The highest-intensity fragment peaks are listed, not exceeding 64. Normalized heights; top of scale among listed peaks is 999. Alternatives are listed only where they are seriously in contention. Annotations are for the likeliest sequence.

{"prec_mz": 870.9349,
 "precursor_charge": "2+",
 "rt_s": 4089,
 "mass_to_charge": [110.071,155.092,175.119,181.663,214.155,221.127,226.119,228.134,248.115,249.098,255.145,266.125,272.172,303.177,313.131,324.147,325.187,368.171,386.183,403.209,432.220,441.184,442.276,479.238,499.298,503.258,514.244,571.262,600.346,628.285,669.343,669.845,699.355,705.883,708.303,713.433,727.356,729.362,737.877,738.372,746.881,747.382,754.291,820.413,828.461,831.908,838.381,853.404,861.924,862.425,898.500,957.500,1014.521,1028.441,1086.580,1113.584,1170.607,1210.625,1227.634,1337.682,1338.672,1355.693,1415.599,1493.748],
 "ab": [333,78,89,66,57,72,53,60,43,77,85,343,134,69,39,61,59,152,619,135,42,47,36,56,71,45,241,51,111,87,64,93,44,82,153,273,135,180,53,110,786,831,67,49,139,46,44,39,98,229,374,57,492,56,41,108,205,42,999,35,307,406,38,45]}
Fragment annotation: 175.119 is y1, 272.172 is y2, 442.276 is y4, 499.298 is y5, 600.346 is y6, 713.433 is y7, 828.461 is y8, 957.500 is y9, 1014.521 is y10, 1113.584 is y11, 1170.607 is y12, 1227.634 is y13, 1355.693 is y14, 746.881 is y15^2, 820.413 is y16^2, 386.183 is b3, 514.244 is b4, 571.262 is b5, 628.285 is b6, 727.356 is b7, 1028.441 is b10, 255.145 is y2-NH3, 1337.682 is y14-H2O, 1338.672 is y14-NH3, 669.343 is y14-H2O^2, 669.845 is y14-NH3^2, 737.877 is y15-H2O^2, 738.372 is y15-NH3^2, 368.171 is b3-H2O, 221.127 is a2, 699.355 is a7, 861.924 is precursor-H2O^2, 862.425 is precursor-NH3^2, 228.134 is int. GGL, 266.125 is int. HQ, 325.187 is int. GGLP, 110.071 is H immonium, 747.382 is y15^2 iso1
Suggested sequence: TFHQGGVGEDITGGLPR
Match probability: 0.99
Could also be: n/a
Mods: none
Chemical formula: C75H117N23O25
Calculated mass: 1739.8591 Da
Bond coverage: 15 of 16
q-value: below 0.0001
Neutral mass: 1739.855 Da

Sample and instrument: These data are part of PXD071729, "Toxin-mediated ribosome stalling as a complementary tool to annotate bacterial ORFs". Taxon: Mycobacterium tuberculosis H37Rv. The sample was digested using trypsin. Recorded on Orbitrap Eclipse.